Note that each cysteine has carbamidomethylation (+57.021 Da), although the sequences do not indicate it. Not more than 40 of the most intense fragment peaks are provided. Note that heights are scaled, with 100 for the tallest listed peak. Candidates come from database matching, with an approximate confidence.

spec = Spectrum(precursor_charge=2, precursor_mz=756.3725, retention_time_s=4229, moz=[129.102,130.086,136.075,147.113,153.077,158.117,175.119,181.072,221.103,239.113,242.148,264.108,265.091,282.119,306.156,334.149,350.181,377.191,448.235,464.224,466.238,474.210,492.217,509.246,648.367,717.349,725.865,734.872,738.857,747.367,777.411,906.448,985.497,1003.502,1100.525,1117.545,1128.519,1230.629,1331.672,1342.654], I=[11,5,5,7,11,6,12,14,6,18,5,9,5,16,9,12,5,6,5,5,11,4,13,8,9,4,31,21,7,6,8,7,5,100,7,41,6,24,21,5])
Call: (+43.01)-HTLNPEETSSVVR [firm]
Mods: carbamylation on the N-terminus
Elemental formula: C62H102N20O24
Explained intensity: 63%
Bond coverage: 8 of 12
Observed mass: 1510.730 Da
Identified fragments:
1003.50	y9
1117.55	y10
1230.63	y11
1331.67	y12
282.12	b2
181.07	b1
492.22	b4-NH3
175.12	y1
153.08	a1
648.37	y6
264.11	b2-H2O
509.25	b4
777.41	y7
1100.53	y10-NH3
906.45	y8
377.19	b3-H2O
747.37	prec-H2O(2+)
985.50	y9-H2O
474.21	b8-H2O(2+)

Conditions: Sample organism: Homo sapiens. Recorded for this sample: run type: fraction series; strain: HEK293; material: cells; dose: 250 µg peptide; fraction: 03. The proteins had been digested by trypsin. Fragmentation method: HCD.